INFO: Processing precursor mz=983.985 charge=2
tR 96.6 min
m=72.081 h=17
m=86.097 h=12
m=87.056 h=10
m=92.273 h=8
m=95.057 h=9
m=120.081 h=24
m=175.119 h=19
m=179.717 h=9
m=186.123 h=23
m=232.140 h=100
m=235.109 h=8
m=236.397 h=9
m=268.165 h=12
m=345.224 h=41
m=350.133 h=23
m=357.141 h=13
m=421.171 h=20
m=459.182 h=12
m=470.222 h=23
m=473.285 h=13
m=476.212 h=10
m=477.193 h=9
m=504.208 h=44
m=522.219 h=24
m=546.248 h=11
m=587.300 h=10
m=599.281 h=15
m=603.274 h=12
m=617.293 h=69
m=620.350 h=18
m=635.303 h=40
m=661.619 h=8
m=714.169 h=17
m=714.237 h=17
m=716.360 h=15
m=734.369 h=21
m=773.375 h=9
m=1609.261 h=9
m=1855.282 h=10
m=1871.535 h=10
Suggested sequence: FSDATIVGVNNNDFQIGR
Confidence: 0.99
Next best: none in contention
Molecular formula: C85H131N25O29
Theoretical neutral mass: 1965.9545 Da
Bond coverage: 11 of 17
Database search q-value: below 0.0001
Species: Cryptococcus neoformans
What each peak is: 175.119: y1+ +R, 232.140: y2+ +G, 345.224: y3+ +I, 473.285: y4+ +Q, 620.350: y5+ +F, 235.109: b2+ +FS, 350.133: b3+ +D, 421.171: b4+ +A, 522.219: b5+ +T, 635.303: b6+ +I, 734.369: b7+ +V, 504.208: b5-H2O+, 716.360: b7-H2O+, 773.375: b8-H2O+, 72.081: Imm-V, 86.097: Imm-L/I, 87.056: Imm-N, 120.081: Imm-F

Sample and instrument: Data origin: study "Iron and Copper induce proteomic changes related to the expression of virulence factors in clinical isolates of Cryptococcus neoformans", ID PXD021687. The sample was sourced from Cryptococcus neoformans VNI. The sample: strain: clinical isolate 2807 (VNI); material: cytoplasmic protein extract of yeast cells; medium: minimal medium. Digestion: trypsin. The mass spectrometer used for acquisition was Q Exactive HF.